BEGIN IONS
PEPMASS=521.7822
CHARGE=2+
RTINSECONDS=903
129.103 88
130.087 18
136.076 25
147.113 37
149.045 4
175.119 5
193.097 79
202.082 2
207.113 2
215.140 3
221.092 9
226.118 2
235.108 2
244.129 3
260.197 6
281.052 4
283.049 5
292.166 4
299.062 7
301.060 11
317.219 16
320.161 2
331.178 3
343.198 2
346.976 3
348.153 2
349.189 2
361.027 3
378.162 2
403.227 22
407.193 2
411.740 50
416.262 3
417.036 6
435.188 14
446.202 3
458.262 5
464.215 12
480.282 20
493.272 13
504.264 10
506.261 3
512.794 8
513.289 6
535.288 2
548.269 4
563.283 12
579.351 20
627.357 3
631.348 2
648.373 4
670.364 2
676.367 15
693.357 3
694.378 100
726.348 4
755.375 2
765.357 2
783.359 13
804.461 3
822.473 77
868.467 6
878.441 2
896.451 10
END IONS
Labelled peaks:
147.113 y1 +K
260.197 y2 +I
317.219 y3 +G
480.282 y4 +Y
579.351 y5 +V
694.378 y6 +D
822.473 y7 +K
411.740 y7^2
493.272 y8^2 +Y
221.092 b2 +GY
349.189 b3 +K
464.215 b4 +D
563.283 b5 +V
726.348 b6 +Y
896.451 b8 +GI
129.103 y1-H2O
130.087 y1-NH3
676.367 y6-H2O
804.461 y7-H2O
403.227 y7-NH3^2
331.178 b3-H2O
446.202 b4-H2O
765.357 b7-H2O
878.441 b8-H2O
193.097 a2
535.288 a5
244.129 internal KD
292.166 internal YK
320.161 internal VYG
343.198 internal KDV
407.193 internal YKD
435.188 internal DVYG
506.261 internal YKDV
136.076 immonium Y
Ranking:
1) GYKDVYGIK (confidence 99%)
Modified residues: none; Formula: C49H75N11O14; Theoretical neutral mass: 1041.5495 Da; Error: +0.3 ppm; Intensity explained: 84%; Backbone bonds with an ion: 8 of 8; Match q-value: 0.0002; Neutral mass: 1041.550 Da

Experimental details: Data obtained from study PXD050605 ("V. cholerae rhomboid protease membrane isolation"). Organism: Vibrio cholerae O1 biovar El Tor str. N16961. Recorded for this sample: strain: N16961; material: membrane fraction; fraction: gel band 10. Enzymatic digestion was performed using trypsin. These spectra were measured on Orbitrap Fusion Lumos.